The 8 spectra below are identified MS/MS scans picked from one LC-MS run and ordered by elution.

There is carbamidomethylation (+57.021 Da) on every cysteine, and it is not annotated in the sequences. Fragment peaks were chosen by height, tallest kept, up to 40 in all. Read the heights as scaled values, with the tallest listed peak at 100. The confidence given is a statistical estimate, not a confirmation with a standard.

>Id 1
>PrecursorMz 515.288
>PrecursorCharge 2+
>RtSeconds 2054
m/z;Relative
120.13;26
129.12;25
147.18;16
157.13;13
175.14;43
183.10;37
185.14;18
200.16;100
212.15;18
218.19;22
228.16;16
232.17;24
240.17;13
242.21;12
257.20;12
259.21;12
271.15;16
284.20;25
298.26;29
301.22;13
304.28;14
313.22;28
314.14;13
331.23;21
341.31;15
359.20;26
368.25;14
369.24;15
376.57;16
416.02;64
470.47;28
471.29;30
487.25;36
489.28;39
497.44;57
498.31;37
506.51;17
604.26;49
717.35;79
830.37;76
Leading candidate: AQILDKEGR, probability 0.99
PTMs: none
Formula: C43H76N14O15
Calculated monoisotopic mass: 1028.5615 Da
Intensity explained: 51%
Precursor neutral mass: 1028.561 Da
Interpreted peaks: 157.13 (y1-H2O) | 175.14 (y1) | 183.10 (b2-NH3) | 200.16 (b2) | 232.17 (y2) | 313.22 (b3) | 359.20 (y6^2+) | 416.02 (y7^2+) | 489.28 (y4) | 506.51 (precursor-H2O^2+) | 604.26 (y5) | 717.35 (y6) | 830.37 (y7)

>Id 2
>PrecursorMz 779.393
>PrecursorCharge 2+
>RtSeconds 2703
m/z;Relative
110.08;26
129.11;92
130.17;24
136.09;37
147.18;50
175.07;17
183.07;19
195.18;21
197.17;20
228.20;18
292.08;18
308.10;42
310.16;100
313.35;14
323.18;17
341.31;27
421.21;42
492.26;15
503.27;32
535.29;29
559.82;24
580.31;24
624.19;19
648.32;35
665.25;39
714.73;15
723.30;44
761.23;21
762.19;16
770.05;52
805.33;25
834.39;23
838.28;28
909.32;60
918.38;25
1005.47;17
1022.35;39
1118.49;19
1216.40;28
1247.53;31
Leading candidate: QFHNIIAESTQNR, probability 0.90
PTMs: none
Formula: C66H104N22O22
Calculated monoisotopic mass: 1556.7696 Da
Intensity explained: 12%
Precursor neutral mass: 1556.771 Da
Interpreted peaks: 110.08 (Imm-H) | 175.07 (y1) | 770.05 (precursor-H2O^2+) | 805.33 (y7) | 918.38 (y8)

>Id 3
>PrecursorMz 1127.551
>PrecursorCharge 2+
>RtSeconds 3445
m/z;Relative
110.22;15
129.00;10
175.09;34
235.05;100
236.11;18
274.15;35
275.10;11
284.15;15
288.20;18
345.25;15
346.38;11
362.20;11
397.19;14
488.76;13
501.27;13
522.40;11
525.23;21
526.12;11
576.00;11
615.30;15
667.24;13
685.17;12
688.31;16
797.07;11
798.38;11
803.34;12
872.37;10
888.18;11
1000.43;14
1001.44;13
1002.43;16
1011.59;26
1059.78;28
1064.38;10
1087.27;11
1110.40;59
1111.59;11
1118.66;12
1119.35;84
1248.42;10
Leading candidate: HPGELKDMVCSPGGTTIEAVR, probability 0.90
PTMs: only the fixed ones
Formula: C94H156N28O32S2
Calculated monoisotopic mass: 2253.0882 Da
Intensity explained: 44%
Precursor neutral mass: 2253.087 Da
Interpreted peaks: 175.09 (y1) | 235.05 (b2) | 274.15 (y2) | 345.25 (y3) | 501.27 (y10^2+) | 615.30 (y12-H2O^2+) | 688.31 (y6) | 797.07 (y15^2+) | 1000.43 (y10) | 1118.66 (precursor-H2O^2+) | 1119.35 (precursor-NH3^2+)

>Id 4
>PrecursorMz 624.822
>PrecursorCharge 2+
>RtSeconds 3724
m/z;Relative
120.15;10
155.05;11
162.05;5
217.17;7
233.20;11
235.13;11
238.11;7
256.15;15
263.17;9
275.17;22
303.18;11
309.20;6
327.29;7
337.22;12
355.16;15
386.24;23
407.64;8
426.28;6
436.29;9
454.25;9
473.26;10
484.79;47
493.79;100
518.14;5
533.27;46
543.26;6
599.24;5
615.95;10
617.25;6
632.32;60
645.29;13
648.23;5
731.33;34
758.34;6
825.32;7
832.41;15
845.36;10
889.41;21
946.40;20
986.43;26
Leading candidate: FDPGTVVFPNR, probability 0.99
PTMs: none
Formula: C58H85N15O16
Calculated monoisotopic mass: 1247.6299 Da
Intensity explained: 66%
Precursor neutral mass: 1247.629 Da
Interpreted peaks: 235.13 (a2) | 263.17 (b2) | 386.24 (y3) | 436.29 (y8-H2O^2+) | 484.79 (y9-H2O^2+) | 493.79 (y9^2+) | 518.14 (b5) | 533.27 (y4) | 599.24 (b6-H2O) | 615.95 (precursor-H2O^2+) | 617.25 (b6) | 632.32 (y5) | 731.33 (y6) | 832.41 (y7) | 845.36 (b8-H2O) | 889.41 (y8) | 986.43 (y9)

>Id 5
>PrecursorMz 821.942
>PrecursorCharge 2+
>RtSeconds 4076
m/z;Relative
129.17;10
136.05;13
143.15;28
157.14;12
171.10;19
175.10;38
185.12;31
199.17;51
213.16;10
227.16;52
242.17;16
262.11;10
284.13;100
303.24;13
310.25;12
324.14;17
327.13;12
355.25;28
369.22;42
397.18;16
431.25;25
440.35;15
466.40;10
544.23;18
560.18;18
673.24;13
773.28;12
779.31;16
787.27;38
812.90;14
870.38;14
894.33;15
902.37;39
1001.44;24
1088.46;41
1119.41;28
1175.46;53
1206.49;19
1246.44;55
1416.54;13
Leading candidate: LLGIASSVDNEIQQR, probability 0.99
PTMs: none
Formula: C69H119N21O25
Calculated monoisotopic mass: 1641.8686 Da
Intensity explained: 67%
Precursor neutral mass: 1641.869 Da
Interpreted peaks: 157.14 (y1-H2O) | 175.10 (y1) | 199.17 (a2) | 227.16 (b2) | 284.13 (b3) | 303.24 (y2) | 369.22 (a4) | 397.18 (b4) | 431.25 (y3) | 440.35 (a5) | 544.23 (y4) | 673.24 (y5) | 787.27 (y6) | 812.90 (precursor-H2O^2+) | 902.37 (y7) | 1001.44 (y8) | 1088.46 (y9) | 1175.46 (y10) | 1246.44 (y11) | 1416.54 (y13)

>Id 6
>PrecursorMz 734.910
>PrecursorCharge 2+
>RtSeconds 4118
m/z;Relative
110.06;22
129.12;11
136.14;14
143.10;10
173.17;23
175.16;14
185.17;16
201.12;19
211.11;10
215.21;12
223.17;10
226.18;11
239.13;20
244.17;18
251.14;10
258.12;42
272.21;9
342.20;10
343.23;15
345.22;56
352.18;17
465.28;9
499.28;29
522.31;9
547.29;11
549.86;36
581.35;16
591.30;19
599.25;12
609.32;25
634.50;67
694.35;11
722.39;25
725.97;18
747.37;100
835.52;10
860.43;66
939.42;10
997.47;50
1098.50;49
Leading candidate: SLGITHIISSDLGR, probability 0.99
PTMs: none
Formula: C63H109N19O21
Calculated monoisotopic mass: 1467.8045 Da
Intensity explained: 68%
Precursor neutral mass: 1467.805 Da
Interpreted peaks: 110.06 (Imm-H) | 173.17 (a2) | 175.16 (y1) | 201.12 (b2) | 258.12 (b3) | 343.23 (a4) | 345.22 (y3) | 499.28 (y9^2+) | 547.29 (y5) | 549.86 (y10^2+) | 581.35 (a6) | 591.30 (b6-H2O) | 609.32 (b6) | 722.39 (b7) | 725.97 (precursor-H2O^2+) | 747.37 (y7) | 835.52 (b8) | 860.43 (y8) | 997.47 (y9) | 1098.50 (y10)

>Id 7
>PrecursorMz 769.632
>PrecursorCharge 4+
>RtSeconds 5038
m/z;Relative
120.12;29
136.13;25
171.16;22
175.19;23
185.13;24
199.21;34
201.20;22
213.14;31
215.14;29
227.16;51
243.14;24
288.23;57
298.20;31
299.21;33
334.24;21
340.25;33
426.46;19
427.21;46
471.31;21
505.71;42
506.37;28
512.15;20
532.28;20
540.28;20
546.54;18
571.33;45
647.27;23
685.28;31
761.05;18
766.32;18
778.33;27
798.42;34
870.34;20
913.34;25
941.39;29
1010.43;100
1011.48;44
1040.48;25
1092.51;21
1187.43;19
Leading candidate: IHTSACTVAVM[Oxidation]PELPEAELPDINPADLR, probability 0.90
PTMs: oxidation on M11
Formula: C132H215N35O45S2
Calculated monoisotopic mass: 3074.5053 Da
Intensity explained: 46%
Precursor neutral mass: 3074.499 Da
Interpreted peaks: 175.19 (y1) | 288.23 (y2) | 334.24 (b3-H2O or y6-H2O^2+) | 471.31 (b9^2+) | 505.71 (y9^2+) | 571.33 (y5) | 685.28 (y6) | 766.32 (y14-H2O^2+) | 798.42 (y7) | 870.34 (b8) | 913.34 (y8) | 941.39 (b9) | 1010.43 (y9) | 1011.48 (y9 isotope) | 1040.48 (b10) | 1187.43 (b11)

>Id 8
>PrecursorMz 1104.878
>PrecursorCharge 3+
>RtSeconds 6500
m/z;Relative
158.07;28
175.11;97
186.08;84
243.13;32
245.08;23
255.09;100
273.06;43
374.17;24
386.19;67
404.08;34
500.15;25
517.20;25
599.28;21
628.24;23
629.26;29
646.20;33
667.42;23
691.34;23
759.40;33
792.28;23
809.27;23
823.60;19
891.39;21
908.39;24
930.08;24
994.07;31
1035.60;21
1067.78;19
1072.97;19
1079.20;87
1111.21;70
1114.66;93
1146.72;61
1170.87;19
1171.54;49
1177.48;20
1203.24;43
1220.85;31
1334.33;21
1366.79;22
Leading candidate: NASMLEYVIASM[Oxidation]QNVQALRPFLEQCIDR, probability 0.99
PTMs: oxidation on M12
Formula: C142H230N40O45S3
Calculated monoisotopic mass: 3311.6101 Da
Intensity explained: 74%
Precursor neutral mass: 3311.612 Da
Interpreted peaks: 158.07 (a2 or y1-NH3) | 175.11 (y1) | 186.08 (b2) | 245.08 (a3) | 255.09 (b3-H2O) | 273.06 (b3) | 386.19 (y3-NH3 or b4-H2O) | 404.08 (b4) | 500.15 (b5-NH3) | 517.20 (b5) | 628.24 (b6-H2O) | 629.26 (b6-NH3) | 646.20 (b6) | 667.42 (y10^2+) | 691.34 (y5) | 759.40 (y12^2+) | 792.28 (b7-NH3) | 809.27 (b7) | 823.60 (y13^2+) | 891.39 (b8-NH3) | 908.39 (b8) | 930.08 (y15^2+) | 994.07 (y16^2+) | 1067.78 (y17^2+) | 1111.21 (y18^2+) | 1146.72 (y19^2+) | 1177.48 (y9) | 1203.24 (y20^2+) | 1334.33 (y22^2+) | 1366.79 (b24-H2O^2+)

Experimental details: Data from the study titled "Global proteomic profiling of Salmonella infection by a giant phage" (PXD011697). This sample is of Salmonella phage SPN3US origin. The sample: material: cells; medium: M9CA medium with glucose. Protease for the digest: trypsin. Spectra were acquired on Orbitrap Fusion Lumos. Fragment m/z values are accurate only to about 0.5.